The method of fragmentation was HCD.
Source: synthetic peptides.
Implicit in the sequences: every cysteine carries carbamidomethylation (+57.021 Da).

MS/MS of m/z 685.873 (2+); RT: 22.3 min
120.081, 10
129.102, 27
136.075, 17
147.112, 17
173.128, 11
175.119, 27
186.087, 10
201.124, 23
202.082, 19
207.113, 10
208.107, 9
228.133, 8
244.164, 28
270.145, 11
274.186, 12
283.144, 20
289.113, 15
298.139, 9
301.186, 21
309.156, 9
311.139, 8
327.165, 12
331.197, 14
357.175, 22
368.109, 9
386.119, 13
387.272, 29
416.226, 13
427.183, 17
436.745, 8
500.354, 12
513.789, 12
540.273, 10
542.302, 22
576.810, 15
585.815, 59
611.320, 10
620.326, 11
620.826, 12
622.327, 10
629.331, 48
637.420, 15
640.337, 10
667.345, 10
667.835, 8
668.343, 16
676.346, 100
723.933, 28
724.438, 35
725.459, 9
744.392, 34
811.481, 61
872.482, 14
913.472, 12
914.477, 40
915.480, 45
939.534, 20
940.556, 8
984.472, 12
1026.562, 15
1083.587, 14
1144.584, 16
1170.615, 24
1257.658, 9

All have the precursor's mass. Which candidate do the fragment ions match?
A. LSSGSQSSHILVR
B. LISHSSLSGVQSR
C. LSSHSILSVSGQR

A (LSSGSQSSHILVR). b and y ions with a match: 18 for A, 4 for B and 8 for C.

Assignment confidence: 0.99
Assignments:
- 175.119: y(1)
- 274.186: y(2)
- 387.272: y(3)
- 500.354: y(4)
- 637.420: y(5)
- 724.438: y(6)
- 811.481: y(7)
- 939.534: y(8)
- 1026.562: y(9)
- 513.789: y(9)²⁺
- 1083.587: y(10)
- 542.302: y(10)²⁺
- 1170.615: y(11)
- 585.815: y(11)²⁺
- 1257.658: y(12)
- 629.331: y(12)²⁺
- 201.124: b(2)
- 984.472: b(10)
- 576.810: y(11)-H2O²⁺
- 620.326: y(12)-H2O²⁺
- 620.826: y(12)-NH3²⁺
- 270.145: b(3)-H2O
- 327.165: b(4)-H2O
- 540.273: b(11)-H2O²⁺
- 173.128: a(2)